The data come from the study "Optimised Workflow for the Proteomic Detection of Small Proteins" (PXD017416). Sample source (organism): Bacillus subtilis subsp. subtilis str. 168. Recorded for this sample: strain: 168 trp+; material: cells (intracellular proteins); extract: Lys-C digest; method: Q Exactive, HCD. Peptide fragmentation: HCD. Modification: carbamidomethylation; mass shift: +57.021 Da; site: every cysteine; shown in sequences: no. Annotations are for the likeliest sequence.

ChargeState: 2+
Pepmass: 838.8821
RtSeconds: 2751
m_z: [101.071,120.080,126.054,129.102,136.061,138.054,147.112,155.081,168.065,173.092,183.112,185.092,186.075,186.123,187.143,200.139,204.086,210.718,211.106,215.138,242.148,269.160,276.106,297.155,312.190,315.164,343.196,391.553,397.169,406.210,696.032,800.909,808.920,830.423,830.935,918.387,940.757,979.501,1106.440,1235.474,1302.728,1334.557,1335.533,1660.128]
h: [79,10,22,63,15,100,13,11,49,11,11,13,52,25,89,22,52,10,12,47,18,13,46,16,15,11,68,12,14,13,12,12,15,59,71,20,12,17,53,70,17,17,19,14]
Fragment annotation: 147.112 [y1 +K] | 406.210 [y3 +CV] | 918.387 [y7] | 1106.440 [y9 +GM] | 1334.557 [y11 +VE] | 215.138 [b2 +TL] | 343.196 [b3 +Q] | 129.102 [y1-H2O] | 187.143 [a2] | 101.071 [immonium Q]
First choice: TLQVEGMSCQHCVK (confidence 99%)
Modifications: only the fixed ones
Chemical formula: C67H113N21O23S3
Precursor error: +1.0 ppm
Share of listed intensity explained: 34%
Bonds covered: 6 of 13
Neutral mass: 1675.750 Da
Order not shown by the fragments: T1-L2, V4-E5, G6-M7, S8-H11, C12-V13